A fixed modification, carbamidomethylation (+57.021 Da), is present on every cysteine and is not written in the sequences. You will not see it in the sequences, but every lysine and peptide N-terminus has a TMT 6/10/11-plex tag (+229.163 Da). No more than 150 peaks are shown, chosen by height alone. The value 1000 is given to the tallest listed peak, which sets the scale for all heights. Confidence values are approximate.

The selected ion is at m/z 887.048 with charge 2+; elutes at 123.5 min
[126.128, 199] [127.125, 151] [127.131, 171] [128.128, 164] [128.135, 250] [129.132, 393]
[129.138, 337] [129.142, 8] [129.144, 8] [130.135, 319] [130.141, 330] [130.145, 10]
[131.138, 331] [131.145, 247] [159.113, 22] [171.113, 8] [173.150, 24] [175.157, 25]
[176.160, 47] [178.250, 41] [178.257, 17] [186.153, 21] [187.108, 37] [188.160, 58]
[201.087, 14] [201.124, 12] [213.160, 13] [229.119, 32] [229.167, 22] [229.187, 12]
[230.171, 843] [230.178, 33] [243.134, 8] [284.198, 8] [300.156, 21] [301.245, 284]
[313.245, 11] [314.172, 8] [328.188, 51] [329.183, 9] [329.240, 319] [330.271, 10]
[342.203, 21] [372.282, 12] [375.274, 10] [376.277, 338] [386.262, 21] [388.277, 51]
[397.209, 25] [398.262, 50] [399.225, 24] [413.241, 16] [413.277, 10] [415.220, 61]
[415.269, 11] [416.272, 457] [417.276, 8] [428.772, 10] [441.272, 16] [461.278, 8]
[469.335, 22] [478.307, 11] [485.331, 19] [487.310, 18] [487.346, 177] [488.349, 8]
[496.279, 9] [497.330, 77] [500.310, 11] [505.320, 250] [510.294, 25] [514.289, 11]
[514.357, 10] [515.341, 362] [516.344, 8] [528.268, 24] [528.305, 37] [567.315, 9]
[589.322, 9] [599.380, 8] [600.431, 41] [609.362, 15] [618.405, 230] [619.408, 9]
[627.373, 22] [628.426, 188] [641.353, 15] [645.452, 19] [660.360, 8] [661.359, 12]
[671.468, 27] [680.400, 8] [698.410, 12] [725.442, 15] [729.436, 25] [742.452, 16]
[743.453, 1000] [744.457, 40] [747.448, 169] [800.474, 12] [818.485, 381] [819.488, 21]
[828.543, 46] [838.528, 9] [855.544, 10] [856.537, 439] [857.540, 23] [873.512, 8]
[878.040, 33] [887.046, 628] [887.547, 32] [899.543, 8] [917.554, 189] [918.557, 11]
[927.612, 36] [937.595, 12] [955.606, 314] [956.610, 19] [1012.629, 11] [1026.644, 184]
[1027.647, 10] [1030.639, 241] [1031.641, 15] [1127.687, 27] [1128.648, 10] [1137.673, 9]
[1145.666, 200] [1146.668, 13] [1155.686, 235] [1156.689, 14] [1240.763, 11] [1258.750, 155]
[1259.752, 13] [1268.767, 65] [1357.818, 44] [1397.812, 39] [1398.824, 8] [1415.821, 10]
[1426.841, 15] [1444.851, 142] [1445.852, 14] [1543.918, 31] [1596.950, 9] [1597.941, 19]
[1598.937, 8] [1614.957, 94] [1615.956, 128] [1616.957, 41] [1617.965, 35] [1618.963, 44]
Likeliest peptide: VSVIDLVAEIEK
Confidence: 99%
Other possibilities: none close
Modifications: only the fixed ones
Molecular formula: C75[13C]8H143N15[15N]2O24
Theoretical neutral mass: 1772.0701 Da
Share of listed intensity explained: 91%
Backbone bonds with an ion: 11 of 11
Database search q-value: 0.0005
Taxon: Desulfitobacterium hafniense
Precursor neutral mass: 1772.081 Da
Fragment annotation:
  126.128 tag reporter
  127.125 tag reporter
  127.131 tag reporter
  128.128 tag reporter
  128.135 tag reporter
  129.132 tag reporter
  129.138 tag reporter
  129.142 tag reporter
  129.144 tag reporter
  130.135 tag reporter
  130.141 tag reporter
  130.145 tag reporter
  131.138 tag reporter
  131.145 tag reporter
  159.113 internal SV-CO
  171.113 internal VA
  187.108 internal SV
  201.087 internal AE
  201.124 internal ID-CO
  213.160 internal VI
  229.119 internal ID
  230.171 cleaved tag
  243.134 internal EI
  284.198 internal LVA
  300.156 internal VAE
  301.245 a1+
  314.172 internal AEI
  328.188 internal VID
  329.240 b1+
  342.203 internal IDL
  376.277 y1+
  388.277 a2+
  398.262 b2-H2O+
  399.225 internal DLVA
  413.241 internal LVAE
  415.220 internal SVID
  416.272 b2+
  417.276 b2+ isotope
  441.272 internal VIDL
  487.310 y2-H2O+
  487.346 a3+
  488.349 a3+ isotope
  497.330 b3-H2O+
  505.320 y2+
  515.341 b3+
  516.344 b3+ isotope
  600.431 a4+
  618.405 y3+
  619.408 y3+ isotope
  628.426 b4+
  725.442 b5-H2O+
  729.436 y4-H2O+
  743.453 b5+
  744.457 b5+ isotope
  747.448 y4+
  800.474 y5-H2O+
  818.485 y5+
  819.488 y5+ isotope
  828.543 a6+
  838.528 b6-H2O+
  856.537 b6+
  857.540 b6+ isotope
  878.040 parent-H2O++
  887.046 parent++
  887.547 parent++ isotope
  899.543 y6-H2O+
  917.554 y6+
  918.557 y6+ isotope
  927.612 a7+
  937.595 b7-H2O+
  955.606 b7+
  956.610 b7+ isotope
  1012.629 y7-H2O+
  1026.644 b8+
  1027.647 b8+ isotope
  1030.639 y7+
  1031.641 y7+ isotope
  1127.687 a9+
  1128.648 y8-NH3+
  1137.673 b9-H2O+
  1145.666 y8+
  1146.668 y8+ isotope
  1155.686 b9+
  1156.689 b9+ isotope
  1258.750 y9+
  1259.752 y9+ isotope
  1268.767 b10+
  1357.818 y10+
  1397.812 b11+
  1398.824 b11+ isotope
  1426.841 y11-H2O+
  1444.851 y11+
  1445.852 y11+ isotope

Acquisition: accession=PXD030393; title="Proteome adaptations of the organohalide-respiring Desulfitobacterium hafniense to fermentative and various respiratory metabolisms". Species sampled: Desulfitobacterium hafniense DCB-2. Sample details: strain: DCB-2; material: cells; extract: OFF-Gel peptide fraction; fraction: 01. The protease used was trypsin. Spectra were acquired by HCD fragmentation; the instrument was Orbitrap Fusion Lumos.